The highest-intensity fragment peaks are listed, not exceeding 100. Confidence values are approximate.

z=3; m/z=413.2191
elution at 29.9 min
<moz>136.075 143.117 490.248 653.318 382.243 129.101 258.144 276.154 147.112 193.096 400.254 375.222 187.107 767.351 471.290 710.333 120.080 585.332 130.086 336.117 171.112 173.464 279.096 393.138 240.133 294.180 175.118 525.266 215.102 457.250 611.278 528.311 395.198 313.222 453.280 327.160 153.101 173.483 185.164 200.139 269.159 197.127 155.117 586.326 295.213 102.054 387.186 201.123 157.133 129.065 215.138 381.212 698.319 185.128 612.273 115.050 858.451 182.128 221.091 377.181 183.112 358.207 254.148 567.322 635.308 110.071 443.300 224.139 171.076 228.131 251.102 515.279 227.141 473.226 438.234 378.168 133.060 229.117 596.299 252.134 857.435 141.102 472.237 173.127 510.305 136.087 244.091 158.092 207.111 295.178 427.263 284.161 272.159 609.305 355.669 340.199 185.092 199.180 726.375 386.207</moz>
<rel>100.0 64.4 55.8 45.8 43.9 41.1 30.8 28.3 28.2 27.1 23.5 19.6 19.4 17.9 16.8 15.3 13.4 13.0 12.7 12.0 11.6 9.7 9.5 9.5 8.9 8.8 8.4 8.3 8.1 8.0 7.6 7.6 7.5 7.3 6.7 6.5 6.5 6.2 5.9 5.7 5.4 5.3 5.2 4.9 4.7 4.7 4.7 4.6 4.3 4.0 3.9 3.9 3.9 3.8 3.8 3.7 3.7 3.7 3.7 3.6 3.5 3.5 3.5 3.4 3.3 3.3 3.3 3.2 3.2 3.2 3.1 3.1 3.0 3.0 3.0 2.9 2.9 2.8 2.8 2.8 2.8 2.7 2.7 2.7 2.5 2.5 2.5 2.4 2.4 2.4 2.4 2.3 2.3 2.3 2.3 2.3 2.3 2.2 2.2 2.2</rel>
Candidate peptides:
1. KALSAGGYDVEK	confident
Modifications: none
Formula: C54H88N14O19
Precursor mass error: +0.4 ppm
Cleavages seen: 10 of 11
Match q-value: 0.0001
Neutral mass: 1236.635 Da
Residues the ladder does not order: K1-A2
Peak assignments:
- 102.054: imm(E)
- 115.050: internal GG
- 129.065: internal AG
- 129.101: y1-H2O
- 130.086: y1-NH3
- 136.075: imm(Y)
- 147.112: y1
- 157.133: internal AL-CO
- 173.127: internal LS-CO
- 182.128: b2-H2O
- 183.112: b2-NH3
- 185.128: internal AL
- 187.107: internal DV-CO
- 193.096: internal GY-CO
- 200.139: b2
- 201.123: internal LS
- 215.102: internal DV
- 221.091: internal GY
- 227.141: b5-H2O^2
- 229.117: internal VE
- 251.102: internal YD-CO
- 254.148: internal ALS-H2O
- 258.144: y2-H2O
- 272.159: internal ALS
- 276.154: y2
- 279.096: internal YD
- 284.161: b7-H2O^2
- 295.213: b3-H2O
- 313.222: b3
- 327.160: y5^2
- 336.117: internal GYD
- 355.669: y6^2
- 375.222: y3
- 382.243: b4-H2O
- 393.138: internal GGYD
- 400.254: b4
- 453.280: b5-H2O
- 471.290: b5
- 472.237: y4-H2O
- 473.226: y4-NH3
- 490.248: y4
- 510.305: b6-H2O
- 528.311: b6
- 567.322: b7-H2O
- 585.332: b7
- 710.333: y6
- 767.351: y7
Looks chimeric with: GIGASGSFK [z=2] - b2 171.112, b3 228.131, y2 294.180, y3 381.212, y4 438.234, y5 525.266, y6 596.299, y7 653.318

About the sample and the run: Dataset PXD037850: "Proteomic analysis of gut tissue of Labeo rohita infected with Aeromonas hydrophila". Material from Labeo rohita was analysed. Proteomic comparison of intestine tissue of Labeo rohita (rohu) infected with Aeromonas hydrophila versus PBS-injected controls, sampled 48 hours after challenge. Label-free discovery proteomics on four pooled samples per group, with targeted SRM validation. Recorded for this sample: material: intestine tissue; treatment: vehicle (PBS injection); time: 48 hours post infection. Digestion: trypsin. Measured on Orbitrap Fusion (HCD).